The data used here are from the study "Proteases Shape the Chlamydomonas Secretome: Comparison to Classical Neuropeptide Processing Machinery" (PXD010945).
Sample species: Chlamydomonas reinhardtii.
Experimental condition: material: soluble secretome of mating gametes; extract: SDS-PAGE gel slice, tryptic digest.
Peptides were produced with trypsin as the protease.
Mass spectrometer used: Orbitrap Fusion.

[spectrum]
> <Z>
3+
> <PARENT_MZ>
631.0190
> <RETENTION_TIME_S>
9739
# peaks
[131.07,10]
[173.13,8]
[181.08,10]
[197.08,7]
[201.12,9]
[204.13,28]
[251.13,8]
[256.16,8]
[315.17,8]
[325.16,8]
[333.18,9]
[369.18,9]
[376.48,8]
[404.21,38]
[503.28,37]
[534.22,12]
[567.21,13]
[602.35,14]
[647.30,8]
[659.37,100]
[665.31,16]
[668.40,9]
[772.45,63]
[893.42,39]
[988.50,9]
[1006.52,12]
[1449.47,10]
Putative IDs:
* ISYTEAIDLLLGVVAEGK (0.99)
Mods: none; Chemical formula: C86H143N19O28; Matched intensity: 77%; Bonds covered: 10 of 17; From protein: asparagine--tRNA ligase (CHLRE_03g193800v5, A0A2K3DYJ4); Protein positions: 341-358; Taxon: Chlamydomonas reinhardtii; Neutral mass: 1890.035 Da; Order not fixed by the main ion series: I1-S2, Y3-A6, I7-D8, G17-K18
Labelled peaks:
ion	m/z
y7+	659.37
y8+	772.45
b8+	893.42
y4+	404.21
y5+	503.28
y2+	204.13
b6+	665.31
y6+	602.35
b9-H2O+	988.50
b2+	201.12
y3+	333.18
b6-H2O+	647.30
a2+	173.13
y3-H2O+	315.17
int GVV	256.16